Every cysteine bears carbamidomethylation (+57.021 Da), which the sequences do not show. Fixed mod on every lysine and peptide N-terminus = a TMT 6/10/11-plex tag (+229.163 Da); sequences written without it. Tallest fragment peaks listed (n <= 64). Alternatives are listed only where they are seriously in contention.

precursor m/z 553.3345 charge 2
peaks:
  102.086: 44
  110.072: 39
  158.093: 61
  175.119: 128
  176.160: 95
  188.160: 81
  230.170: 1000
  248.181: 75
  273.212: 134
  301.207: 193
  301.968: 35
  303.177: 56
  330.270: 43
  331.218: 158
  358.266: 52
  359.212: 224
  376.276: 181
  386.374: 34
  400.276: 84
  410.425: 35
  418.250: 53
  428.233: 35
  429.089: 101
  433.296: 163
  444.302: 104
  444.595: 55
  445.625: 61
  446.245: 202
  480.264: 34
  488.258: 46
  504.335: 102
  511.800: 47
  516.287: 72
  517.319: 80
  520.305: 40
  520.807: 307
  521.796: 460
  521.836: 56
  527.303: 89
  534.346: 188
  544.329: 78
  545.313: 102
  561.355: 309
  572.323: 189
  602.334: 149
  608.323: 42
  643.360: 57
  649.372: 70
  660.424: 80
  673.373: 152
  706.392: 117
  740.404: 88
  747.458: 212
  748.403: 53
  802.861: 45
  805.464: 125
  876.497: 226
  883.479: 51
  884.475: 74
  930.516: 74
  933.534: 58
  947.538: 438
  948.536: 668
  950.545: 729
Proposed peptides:
* ESVGAGK (confidence 0.99)
Modified residues: only the fixed ones
Chemical formula: C42[13C]8H86N10[15N]2O15
Theoretical neutral mass: 1104.6545 Da
Error: -0.0 ppm
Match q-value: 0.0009
Protein: Aldo-keto reductase family 1 member A1 (Akr1a1, P51635)
Location: 62-68
Peak identities: 376.276 [y1], 433.296 [y2], 504.335 [y3], 561.355 [y4], 660.424 [y5], 747.458 [y6], 359.212 [b1], 446.245 [b2], 545.313 [b3], 602.334 [b4], 673.373 [b5], 358.266 [y1-H2O], 428.233 [b2-H2O], 527.303 [b3-H2O], 331.218 [a1], 418.250 [a2], 517.319 [a3], 544.329 [prec-H2O++], 230.170 [cleaved tag]

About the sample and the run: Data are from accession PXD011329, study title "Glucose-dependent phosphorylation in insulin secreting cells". Sample: Rattus norvegicus. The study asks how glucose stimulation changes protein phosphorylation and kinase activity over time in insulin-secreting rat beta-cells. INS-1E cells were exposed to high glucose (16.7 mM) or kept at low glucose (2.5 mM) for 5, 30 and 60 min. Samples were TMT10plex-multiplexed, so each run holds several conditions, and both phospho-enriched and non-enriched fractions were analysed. Sample details: strain: INS-1E; material: cell lysate; medium: Krebs-Ringer bicarbonate HEPES buffer; multiplexed conditions: high glucose 16.7 mM and low glucose 2.5 mM at 5, 30 and 60 min. Proteolytic enzyme: trypsin. The spectra were recorded on LTQ Orbitrap Elite.